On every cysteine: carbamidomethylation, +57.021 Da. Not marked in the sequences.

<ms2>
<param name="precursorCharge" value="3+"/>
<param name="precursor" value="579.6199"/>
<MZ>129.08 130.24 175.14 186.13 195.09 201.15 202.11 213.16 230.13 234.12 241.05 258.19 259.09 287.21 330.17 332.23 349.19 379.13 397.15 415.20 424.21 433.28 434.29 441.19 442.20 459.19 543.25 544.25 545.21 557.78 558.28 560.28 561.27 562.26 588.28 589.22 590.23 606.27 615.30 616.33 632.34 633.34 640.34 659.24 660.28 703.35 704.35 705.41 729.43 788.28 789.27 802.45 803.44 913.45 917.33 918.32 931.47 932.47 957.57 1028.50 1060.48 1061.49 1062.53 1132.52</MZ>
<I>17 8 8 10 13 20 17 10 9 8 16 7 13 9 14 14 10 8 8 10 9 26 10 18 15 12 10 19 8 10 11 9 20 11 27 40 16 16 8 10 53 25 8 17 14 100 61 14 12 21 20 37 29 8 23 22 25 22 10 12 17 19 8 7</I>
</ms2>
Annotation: {"y3 +GKK": 332.23, "y4 +T": 433.28, "y5 +Q": 561.27, "y6 +A": 632.34, "y7 +A": 703.35, "y8 +V": 802.45, "y9 +E": 931.47, "y10 +E": 1060.48, "b4": 459.19, "b5 +F": 606.27, "y1-H2O": 129.08, "y4-H2O": 415.20, "y5-H2O": 543.25, "y6-NH3": 615.30, "y9-H2O": 913.45, "b2-NH3": 241.05, "b4-H2O": 441.19, "b6-H2O": 659.24, "b7-H2O": 788.28, "b8-H2O": 917.33, "a2 or b4^2": 230.13, "y5-NH3 or b10-H2O^2": 544.25, "b11^2 or b5-NH3": 589.22, "y4 iso1": 434.29, "y6 iso1": 633.34}
Possible sequences: {"QESNFAEEVAAQTGKK": "very strong, 99%"}
Monoisotopic mass: 1735.8377 Da | Share of listed intensity explained: 51% | Bond coverage: 10 of 15 | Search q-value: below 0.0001 | Protein: Elongation factor Ts (tsf, Q116Q3) | Taxon: Trichodesmium erythraeum | Residues the ladder does not order: Q1-N4, G14-K16

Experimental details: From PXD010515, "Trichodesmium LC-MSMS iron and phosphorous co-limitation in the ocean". The sample was prepared from Trichodesmium erythraeum IMS101. Conditions of this sample: strain: IMS101. Cleavage enzyme: trypsin. The spectra were recorded on Orbitrap Fusion. Fragment masses are of low resolution, good to about 0.5 m/z.